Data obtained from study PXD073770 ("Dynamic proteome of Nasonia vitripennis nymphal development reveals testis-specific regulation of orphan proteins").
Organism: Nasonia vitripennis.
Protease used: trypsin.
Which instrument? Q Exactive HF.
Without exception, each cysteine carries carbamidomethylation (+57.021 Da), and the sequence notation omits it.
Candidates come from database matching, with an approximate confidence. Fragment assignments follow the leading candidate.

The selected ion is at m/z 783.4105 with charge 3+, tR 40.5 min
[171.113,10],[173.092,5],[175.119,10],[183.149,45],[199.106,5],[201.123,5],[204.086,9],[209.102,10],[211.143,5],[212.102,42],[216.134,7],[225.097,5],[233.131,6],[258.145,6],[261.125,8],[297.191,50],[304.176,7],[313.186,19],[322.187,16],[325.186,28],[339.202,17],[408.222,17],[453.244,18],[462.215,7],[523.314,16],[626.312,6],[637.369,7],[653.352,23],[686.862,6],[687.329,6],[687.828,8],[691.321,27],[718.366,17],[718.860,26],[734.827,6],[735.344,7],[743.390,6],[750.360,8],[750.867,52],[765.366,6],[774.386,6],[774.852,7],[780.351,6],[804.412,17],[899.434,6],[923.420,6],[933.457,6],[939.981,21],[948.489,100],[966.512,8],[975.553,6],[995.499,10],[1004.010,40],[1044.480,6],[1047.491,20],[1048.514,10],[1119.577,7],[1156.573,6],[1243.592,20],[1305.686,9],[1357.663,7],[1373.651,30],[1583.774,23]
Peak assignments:
m/z 462.215: y4+
m/z 691.321: y6+ +TQ
m/z 804.412: y7+ +I
m/z 933.457: y8+ +E
m/z 1047.491: y9+ +N
m/z 1373.651: y12+ +PTQ
m/z 687.329: y12++
m/z 1583.774: y14+ +PL
m/z 948.489: y17++ +PSK
m/z 212.102: b3+ +GGP
m/z 325.186: b4+ +I
m/z 453.244: b5+ +Q
m/z 975.553: b10+
m/z 258.145: y2-H2O+
m/z 939.981: y17-NH3++
m/z 1004.010: y18-NH3++
m/z 297.191: a4+
m/z 171.113: int. PT-CO
m/z 183.149: int. PI-CO
m/z 199.106: int. PT
m/z 211.143: int. PI
m/z 216.134: int. SK
m/z 313.186: int. PSK
m/z 339.202: int. PIQ
m/z 687.828: y12++ 13C
Likeliest peptide: GGPIQPSKPLPTQNEITQGEEK, probability 90%
Chemical formula: C101H166N28O36; Theoretical neutral mass: 2347.2020 Da; Explained intensity: 59%; Backbone bonds with an ion: 10 of 21; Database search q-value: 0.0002; Measured neutral mass: 2347.210 Da